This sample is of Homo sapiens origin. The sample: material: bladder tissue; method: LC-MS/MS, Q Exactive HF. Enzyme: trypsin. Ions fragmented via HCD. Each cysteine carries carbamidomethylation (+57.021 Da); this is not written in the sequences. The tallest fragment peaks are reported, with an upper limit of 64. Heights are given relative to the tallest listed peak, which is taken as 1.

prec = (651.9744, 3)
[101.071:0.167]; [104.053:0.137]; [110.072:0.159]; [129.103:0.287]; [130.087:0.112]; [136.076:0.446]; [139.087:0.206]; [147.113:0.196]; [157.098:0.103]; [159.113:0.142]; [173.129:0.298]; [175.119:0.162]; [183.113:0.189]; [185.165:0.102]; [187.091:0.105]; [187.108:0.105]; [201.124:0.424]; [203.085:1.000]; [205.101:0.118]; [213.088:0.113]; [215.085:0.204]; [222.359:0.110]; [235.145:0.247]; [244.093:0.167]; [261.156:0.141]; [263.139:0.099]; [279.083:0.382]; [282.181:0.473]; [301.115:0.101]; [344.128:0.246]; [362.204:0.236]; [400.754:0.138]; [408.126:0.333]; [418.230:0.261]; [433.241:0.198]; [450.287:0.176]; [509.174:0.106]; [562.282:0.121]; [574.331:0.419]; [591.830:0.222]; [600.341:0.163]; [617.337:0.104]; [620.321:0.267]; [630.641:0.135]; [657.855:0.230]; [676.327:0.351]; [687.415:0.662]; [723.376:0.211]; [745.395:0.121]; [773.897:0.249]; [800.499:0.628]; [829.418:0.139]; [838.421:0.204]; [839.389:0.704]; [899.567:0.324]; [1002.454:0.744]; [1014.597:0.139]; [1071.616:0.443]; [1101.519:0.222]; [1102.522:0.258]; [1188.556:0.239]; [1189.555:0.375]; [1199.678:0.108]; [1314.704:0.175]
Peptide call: M(+15.99)METMDQGDVIIRPSSK
ID confidence: 60%
Runners-up: MM(+15.99)ETMDQGDVIIRPSSK, probability 35%
The peaks do not settle the modification site.
From protein: Transcription elongation factor SPT6 (SUPT6H, Q7KZ85) | Residues: 1346-1362 | Measured neutral mass: 1952.901 Da
Ion assignments (first sequence):
| m/z | ion |
|---|---|
| 101.071 | imm. Q |
| 104.053 | imm. M |
| 129.103 | y(1)-H2O |
| 130.087 | y(1)-NH3 |
| 147.113 | y(1) |
| 215.085 | b(2)-CH4SO |
| 279.083 | b(2) |
| 301.115 | internal DQG |
| 344.128 | b(3)-CH4SO |
| 400.754 | y(7)^2 |
| 408.126 | b(3) |
| 418.230 | y(4) |
| 450.287 | y(8)^2 |
| 509.174 | b(4) |
| 574.331 | y(5) |
| 591.830 | y(11)-NH3^2 |
| 600.341 | y(11)^2 |
| 630.641 | parent-CH4SO^3 |
| 657.855 | y(12)^2 |
| 687.415 | y(6) |
| 723.376 | y(13)^2 |
| 773.897 | y(14)^2 |
| 800.499 | y(7) |
| 829.418 | y(15)-H2O^2 |
| 838.421 | y(15)^2 |
| 899.567 | y(8) |
| 1014.597 | y(9) |
| 1071.616 | y(10) |
| 1199.678 | y(11) |
| 1314.704 | y(12) |